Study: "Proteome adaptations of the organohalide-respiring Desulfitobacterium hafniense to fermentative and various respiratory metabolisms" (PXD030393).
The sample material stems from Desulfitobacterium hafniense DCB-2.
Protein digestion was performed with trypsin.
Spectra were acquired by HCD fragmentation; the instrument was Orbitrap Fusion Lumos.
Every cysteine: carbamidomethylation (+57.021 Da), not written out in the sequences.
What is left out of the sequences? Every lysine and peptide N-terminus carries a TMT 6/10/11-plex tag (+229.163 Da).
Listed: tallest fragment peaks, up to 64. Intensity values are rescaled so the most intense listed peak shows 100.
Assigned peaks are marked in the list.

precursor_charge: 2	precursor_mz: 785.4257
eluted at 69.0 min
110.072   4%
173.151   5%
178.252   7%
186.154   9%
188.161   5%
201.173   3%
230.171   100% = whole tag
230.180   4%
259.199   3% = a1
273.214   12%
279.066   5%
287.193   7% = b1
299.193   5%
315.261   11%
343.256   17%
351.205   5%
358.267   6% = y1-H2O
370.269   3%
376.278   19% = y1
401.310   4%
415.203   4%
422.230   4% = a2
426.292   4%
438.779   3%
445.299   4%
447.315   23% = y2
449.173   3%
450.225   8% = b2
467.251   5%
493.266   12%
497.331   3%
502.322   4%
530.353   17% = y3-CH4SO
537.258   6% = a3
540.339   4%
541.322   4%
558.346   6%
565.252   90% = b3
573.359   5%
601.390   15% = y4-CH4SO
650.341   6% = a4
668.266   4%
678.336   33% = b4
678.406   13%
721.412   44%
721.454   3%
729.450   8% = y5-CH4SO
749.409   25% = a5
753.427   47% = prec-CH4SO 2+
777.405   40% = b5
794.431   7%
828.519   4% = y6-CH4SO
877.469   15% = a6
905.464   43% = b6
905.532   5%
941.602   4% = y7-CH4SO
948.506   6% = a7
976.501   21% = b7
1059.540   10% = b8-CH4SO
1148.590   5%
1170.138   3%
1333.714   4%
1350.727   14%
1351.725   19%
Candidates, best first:
- GM(diox)DLVQAM(ox)AK (0.90)
Modified residues: dioxidation on M2 and oxidation on M8
Molecular formula: C60[13C]8H118N14[15N]2O21S2
Calculated mass: 1568.8308 Da
Bond coverage: 9 of 9
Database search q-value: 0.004
Source protein: Carbon monoxide dehydrogenase (Dhaf_2798, B8FXA3)
Position in protein: 554-563
Observed mass: 1568.837 Da